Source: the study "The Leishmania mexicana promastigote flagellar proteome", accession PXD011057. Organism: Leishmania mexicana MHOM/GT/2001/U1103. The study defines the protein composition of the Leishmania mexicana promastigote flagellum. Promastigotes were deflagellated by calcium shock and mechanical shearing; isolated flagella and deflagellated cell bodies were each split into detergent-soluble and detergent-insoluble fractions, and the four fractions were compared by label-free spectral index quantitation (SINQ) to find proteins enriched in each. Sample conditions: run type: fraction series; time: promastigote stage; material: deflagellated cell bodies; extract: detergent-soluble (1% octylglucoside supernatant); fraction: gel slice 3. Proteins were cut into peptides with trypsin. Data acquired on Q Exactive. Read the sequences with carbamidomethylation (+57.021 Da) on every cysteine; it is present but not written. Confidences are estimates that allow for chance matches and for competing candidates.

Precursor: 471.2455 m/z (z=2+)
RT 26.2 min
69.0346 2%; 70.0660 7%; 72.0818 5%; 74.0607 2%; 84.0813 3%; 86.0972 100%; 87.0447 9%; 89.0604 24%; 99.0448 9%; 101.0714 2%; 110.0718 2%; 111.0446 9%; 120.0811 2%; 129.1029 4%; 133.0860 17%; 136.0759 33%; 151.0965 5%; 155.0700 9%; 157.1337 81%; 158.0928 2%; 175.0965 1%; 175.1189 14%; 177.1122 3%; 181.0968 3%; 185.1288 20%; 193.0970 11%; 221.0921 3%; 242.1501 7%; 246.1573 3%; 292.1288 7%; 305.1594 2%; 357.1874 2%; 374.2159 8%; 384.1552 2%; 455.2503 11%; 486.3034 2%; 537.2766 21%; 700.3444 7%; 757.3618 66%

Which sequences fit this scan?
ALGYYQAR - 99%

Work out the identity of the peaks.
immonium L/I at 86.0972 | immonium Q at 101.0714 | immonium Y at 136.0759 | a2 at 157.1337 | y1-NH3 at 158.0928 | y1 at 175.1189 | b2 at 185.1288 | internal-GY-CO at 193.0970 | internal-GY at 221.0921 | b3 at 242.1501 | y2 at 246.1573 | internal-YQ at 292.1288 | y3-NH3 at 357.1874 | y3 at 374.2159 | internal-GYY at 384.1552 | y4 at 537.2766 | y5 at 700.3444 | y6 at 757.3618

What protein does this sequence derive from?
Eukaryotic translation initiation factor 3 subunit 8 (LMXM_36_6980, E9AUD5), residues 324 to 331.

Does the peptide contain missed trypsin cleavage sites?
Zero.